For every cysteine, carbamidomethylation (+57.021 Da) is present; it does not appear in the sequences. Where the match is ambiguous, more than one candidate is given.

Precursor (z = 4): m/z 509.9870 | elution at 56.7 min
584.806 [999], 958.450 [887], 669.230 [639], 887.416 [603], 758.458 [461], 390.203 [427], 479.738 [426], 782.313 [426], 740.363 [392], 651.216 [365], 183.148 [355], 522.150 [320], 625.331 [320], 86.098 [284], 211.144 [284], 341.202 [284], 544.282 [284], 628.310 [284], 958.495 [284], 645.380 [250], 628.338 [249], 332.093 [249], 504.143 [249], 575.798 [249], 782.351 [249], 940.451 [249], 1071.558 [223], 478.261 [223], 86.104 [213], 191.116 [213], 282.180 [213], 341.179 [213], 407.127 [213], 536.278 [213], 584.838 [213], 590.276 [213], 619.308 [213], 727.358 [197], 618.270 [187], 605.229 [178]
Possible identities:
  DSM[Oxidation]GDFLSPIAFDFHHGK: 99%
Mods: oxidation on M3; Elemental formula: C92H129N23O28S; Error: +4.5 ppm; Matched intensity: 71%; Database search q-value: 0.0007; From protein: Superoxide dismutase (sodB, A0A6F8Z5F4); Location: 12-29; Protein's organism: Helicobacter pylori
Annotated peaks: 86.098 is immonium L/I, 332.093 is b3-H2O, 341.202 is y3, 390.203 is y10+++, 407.127 is b4, 478.261 is y4, 479.738 is y8++, 504.143 is b5-H2O, 522.150 is b5, 536.278 is y9++, 544.282 is y14+++, 575.798 is y10-H2O++, 584.806 is y10++, 605.229 is b6-CH4SO, 619.308 is y11-H2O++, 625.331 is y5, 628.310 is y11++, 651.216 is b6-H2O, 669.230 is b6, 740.363 is y6, 782.313 is b7, 887.416 is y7, 940.451 is y8-H2O, 958.450 is y8, 1071.558 is y9

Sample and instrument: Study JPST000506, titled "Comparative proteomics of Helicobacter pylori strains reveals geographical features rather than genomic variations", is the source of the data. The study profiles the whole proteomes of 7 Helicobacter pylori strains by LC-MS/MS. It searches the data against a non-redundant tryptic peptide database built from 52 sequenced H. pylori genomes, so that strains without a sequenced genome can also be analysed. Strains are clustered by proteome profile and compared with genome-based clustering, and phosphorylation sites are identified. Experimental condition: organism: Helicobacter pylori. The protein sample was treated with trypsin for digestion.